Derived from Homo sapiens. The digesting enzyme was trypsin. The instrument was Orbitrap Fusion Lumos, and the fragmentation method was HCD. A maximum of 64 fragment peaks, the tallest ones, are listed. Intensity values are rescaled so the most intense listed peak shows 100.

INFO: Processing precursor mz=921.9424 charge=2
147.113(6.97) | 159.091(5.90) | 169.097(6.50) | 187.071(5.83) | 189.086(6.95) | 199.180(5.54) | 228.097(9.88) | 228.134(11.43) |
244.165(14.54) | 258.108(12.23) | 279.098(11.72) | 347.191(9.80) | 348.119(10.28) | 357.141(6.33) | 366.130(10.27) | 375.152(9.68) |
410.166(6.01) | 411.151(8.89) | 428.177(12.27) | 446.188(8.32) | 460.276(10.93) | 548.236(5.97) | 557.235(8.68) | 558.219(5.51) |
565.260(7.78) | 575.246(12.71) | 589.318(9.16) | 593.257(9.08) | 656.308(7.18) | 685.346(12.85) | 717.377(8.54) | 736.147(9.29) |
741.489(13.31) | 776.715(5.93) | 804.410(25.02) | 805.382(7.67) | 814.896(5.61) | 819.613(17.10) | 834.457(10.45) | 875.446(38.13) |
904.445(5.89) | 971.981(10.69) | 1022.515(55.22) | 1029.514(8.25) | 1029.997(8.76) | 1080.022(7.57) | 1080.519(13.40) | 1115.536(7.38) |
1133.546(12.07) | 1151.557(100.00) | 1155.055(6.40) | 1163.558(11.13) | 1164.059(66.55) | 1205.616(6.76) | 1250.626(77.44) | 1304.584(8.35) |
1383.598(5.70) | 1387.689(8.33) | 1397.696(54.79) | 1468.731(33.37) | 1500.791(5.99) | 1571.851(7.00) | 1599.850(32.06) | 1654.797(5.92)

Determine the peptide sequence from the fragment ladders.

With a charge of 2+, the precursor at m/z 921.9424 amounts to 1841.870 Da as a neutral molecule.

y-ion ladder, read starting at the C-terminus, from H2O plus a proton (19.018):
y1 147.113: +128.095 = K
y3 347.191: +200.078 = tentatively A + E, order unknown
y4 460.276: +113.085 = L/I
y5 589.318: +129.042 = E
y6 717.377: +128.059 = Q
y7 804.410: +87.033 = S
y8 875.446: +71.036 = A
y9 1022.515: +147.069 = F
y10 1151.557: +129.042 = tentatively E
y11 1250.626: +99.069 = V
y12 1397.696: +147.070 = F
y13 1468.731: +71.035 = A
y 1654.797: +186.066 = tentatively W, or A + D, or E + G, order unknown
From: last y ion; to: whole peptide (MH+); difference: 188.08 = tentatively G + M, or S + T, order unknown

From the N-terminus, the b series, with one proton (1.007) as its origin:
b2 189.086: +188.079 = tentatively G + M, or S + T, order unknown
b 375.152: +186.066 = tentatively W, or A + D, or E + G, order unknown
b 446.188: +71.036 = A
b 593.257: +147.069 = F
b 1383.598: +790.341 = a gap, left open

These steps get as far as <gap 188.079><gap 186.066>AFV<gap 129.042>FASQEL<gap 200.078>K, leaving the gaps open. Read L as L or I.

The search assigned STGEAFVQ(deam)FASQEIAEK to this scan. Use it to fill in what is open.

188.079: ST, 188.080 by calculation
186.066: GE, 186.064 by calculation
129.042: Q(deam), 129.043 by calculation
200.078: AE, 200.080 by calculation
Calculated mass 1841.868 Da; observed 1841.870 Da.

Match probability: 99%
Marked peaks: y1 147.113 | GE internal 187.071 | b2 189.086 | b3-H2O 228.097 | QE internal 258.108 | y3 347.191 | b4-H2O 357.141 | b4 375.152 | b5-H2O 428.177 | b5 446.188 | y4 460.276 | a6 565.260 | b6-H2O 575.246 | y5 589.318 | b6 593.257 | y6 717.377 | y7 804.410 | y8 875.446 | y9 1022.515 | y10-H2O 1133.546 | y10 1151.557 | y11 1250.626 | b13 1383.598 | y12 1397.696 | y13 1468.731 | y15 1654.797